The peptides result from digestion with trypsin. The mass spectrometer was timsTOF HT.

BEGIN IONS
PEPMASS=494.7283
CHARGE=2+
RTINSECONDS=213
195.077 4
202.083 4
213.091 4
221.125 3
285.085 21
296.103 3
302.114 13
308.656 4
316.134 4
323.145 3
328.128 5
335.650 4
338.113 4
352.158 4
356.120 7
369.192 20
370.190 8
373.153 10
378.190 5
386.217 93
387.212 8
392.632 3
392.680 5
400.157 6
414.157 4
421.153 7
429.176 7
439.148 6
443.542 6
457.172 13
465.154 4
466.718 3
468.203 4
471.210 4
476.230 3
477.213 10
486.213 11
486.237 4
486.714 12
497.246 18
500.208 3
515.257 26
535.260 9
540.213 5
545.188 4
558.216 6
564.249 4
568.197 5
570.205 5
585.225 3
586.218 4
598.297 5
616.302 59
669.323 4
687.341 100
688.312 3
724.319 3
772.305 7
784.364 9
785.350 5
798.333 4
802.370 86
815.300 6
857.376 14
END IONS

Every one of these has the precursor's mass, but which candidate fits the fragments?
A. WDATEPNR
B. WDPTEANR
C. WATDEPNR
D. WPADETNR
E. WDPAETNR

A; WDATEPNR.

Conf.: firm
Annotation:
| m/z | ion |
|---|---|
| 302.114 | b2 |
| 308.656 | y5++ |
| 369.192 | y3-NH3 |
| 373.153 | b3 |
| 386.217 | y3 |
| 392.680 | y7-H2O++ |
| 486.213 | p-NH3++ |
| 486.714 | p-NH3++ iso1 |
| 497.246 | y4-H2O |
| 515.257 | y4 |
| 585.225 | b5-H2O |
| 598.297 | y5-H2O |
| 616.302 | y5 |
| 687.341 | y6 |
| 784.364 | y7-H2O |
| 785.350 | y7-NH3 |
| 802.370 | y7 |